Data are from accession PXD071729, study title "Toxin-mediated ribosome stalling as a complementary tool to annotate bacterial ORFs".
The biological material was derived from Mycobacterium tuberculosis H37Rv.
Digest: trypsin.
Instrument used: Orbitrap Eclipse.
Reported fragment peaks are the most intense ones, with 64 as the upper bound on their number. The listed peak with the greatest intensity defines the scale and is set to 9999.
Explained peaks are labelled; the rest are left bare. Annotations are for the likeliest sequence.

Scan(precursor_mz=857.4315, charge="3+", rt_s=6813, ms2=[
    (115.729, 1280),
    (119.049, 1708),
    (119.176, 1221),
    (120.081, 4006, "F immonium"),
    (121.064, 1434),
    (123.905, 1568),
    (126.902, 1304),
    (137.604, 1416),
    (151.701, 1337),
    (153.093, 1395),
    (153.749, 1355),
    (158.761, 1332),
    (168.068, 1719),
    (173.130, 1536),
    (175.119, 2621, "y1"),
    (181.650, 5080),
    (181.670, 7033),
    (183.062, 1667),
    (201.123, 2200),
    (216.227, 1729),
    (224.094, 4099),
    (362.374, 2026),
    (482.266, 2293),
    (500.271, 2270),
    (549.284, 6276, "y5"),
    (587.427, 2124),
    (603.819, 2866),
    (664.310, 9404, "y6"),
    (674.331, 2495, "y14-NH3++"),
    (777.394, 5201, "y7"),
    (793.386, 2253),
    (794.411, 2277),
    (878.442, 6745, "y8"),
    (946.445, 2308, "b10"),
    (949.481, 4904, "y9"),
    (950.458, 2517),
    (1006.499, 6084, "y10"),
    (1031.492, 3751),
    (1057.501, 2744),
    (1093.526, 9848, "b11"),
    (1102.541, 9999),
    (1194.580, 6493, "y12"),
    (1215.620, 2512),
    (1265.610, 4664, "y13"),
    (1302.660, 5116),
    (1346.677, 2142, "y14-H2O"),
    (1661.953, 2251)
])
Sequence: ESTGASTLQAFLVATSGATIDGSVMR, 90%
PTMs: none
Theoretical neutral mass: 2569.2694 Da
Error: +1.3 ppm
Intensity explained: 46%
Backbone bonds with an ion: 11 of 25
Neutral mass: 2569.273 Da
Order not shown by the fragments: E1-A10, L12-V13, T15-S16, G22-M25
Likely co-fragmented peptide: IDLASLADELDAEALR (2+, m/z 857.95): b5 500.271, y10 1102.541, y11 1215.620, y12 1302.660